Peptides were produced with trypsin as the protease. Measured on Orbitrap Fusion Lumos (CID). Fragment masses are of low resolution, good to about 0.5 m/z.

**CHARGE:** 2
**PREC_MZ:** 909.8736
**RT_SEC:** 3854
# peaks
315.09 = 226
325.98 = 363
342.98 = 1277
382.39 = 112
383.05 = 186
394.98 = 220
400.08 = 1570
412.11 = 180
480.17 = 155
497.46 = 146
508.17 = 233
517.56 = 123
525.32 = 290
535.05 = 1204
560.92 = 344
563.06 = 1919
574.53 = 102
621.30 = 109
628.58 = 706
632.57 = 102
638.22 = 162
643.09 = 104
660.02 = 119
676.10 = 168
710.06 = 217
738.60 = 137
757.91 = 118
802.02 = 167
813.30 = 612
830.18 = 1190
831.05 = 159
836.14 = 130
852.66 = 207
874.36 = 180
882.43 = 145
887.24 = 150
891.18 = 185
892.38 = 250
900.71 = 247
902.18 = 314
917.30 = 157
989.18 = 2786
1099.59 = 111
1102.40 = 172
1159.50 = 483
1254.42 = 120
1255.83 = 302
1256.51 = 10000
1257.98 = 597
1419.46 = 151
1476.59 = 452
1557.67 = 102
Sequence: NC[Nethylmaleimide]GYPGISPEDC[Nethylmaleimide]ASR
Confidence: 99%
Modified residues: N-ethylmaleimide on C2 and N-ethylmaleimide on C12
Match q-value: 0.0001
Protein's organism: Mus musculus
Precursor neutral mass: 1817.733 Da
Residues the ladder does not order: G6-I7, P9-D11, C12-R15
Ions assigned: b2-NH3 325.98, b2 342.98, b3 400.08, a4 535.05, y4 560.92, b4 563.06, y11++ 628.58, y12++ 710.06, b7-NH3 813.30, b7 830.18, b7 M+1 831.05, y14++ 852.66, parent-H2O++ 900.71, y7 902.18, y8 989.18, y10 1159.50, y11 1256.51, y13 1476.59